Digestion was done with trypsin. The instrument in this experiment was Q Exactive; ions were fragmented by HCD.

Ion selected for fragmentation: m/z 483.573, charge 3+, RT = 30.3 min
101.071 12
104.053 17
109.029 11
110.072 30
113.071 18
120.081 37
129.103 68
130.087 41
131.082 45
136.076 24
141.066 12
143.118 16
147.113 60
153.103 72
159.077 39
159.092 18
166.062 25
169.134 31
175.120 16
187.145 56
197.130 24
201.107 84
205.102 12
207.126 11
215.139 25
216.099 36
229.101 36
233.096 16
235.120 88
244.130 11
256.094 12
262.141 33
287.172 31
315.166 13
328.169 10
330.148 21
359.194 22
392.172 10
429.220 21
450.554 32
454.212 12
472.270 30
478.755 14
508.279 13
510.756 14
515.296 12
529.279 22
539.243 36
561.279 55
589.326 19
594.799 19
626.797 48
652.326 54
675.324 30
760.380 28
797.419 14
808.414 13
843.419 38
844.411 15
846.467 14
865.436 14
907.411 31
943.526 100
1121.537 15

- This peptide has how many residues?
  The peptide is 12 residues long.

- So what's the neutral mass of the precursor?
  1447.697 Da, obtained as 3 × (m/z − 1.00728).

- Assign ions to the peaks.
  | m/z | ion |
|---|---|
| 147.113 | y(1) +K |
| 262.141 | y(2) +D |
| 359.194 | y(3) +P |
| 515.296 | y(4) +R |
| 760.380 | y(6) +NM |
| 907.411 | y(7) +M[+15.9949] |
| 454.212 | y(7)(2+) |
| 510.756 | y(8)(2+) +I |
| 1121.537 | y(9) +T |
| 561.279 | y(9)(2+) |
| 626.797 | y(10)(2+) +M |
| 675.324 | y(11)(2+) +P |
| 450.554 | y(11)(3+) |
| 197.130 | b(2) +VP |
| 328.169 | b(3) +M |
| 429.220 | b(4) +T |
| 129.103 | y(1)-H2O |
| 130.087 | y(1)-NH3 |
| 244.130 | y(2)-H2O |
| 843.419 | y(7)-CH4SO |
| 478.755 | y(8)-CH4SO(2+) |
| 529.279 | y(9)-CH4SO(2+) |
| 594.799 | y(10)-CH4SO(2+) |
| 169.134 | a(2) |
| 330.148 | internal PMT |
| 104.053 | imm(M) |

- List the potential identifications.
  VPMTIM[+15.9949]NMRPDK [98%]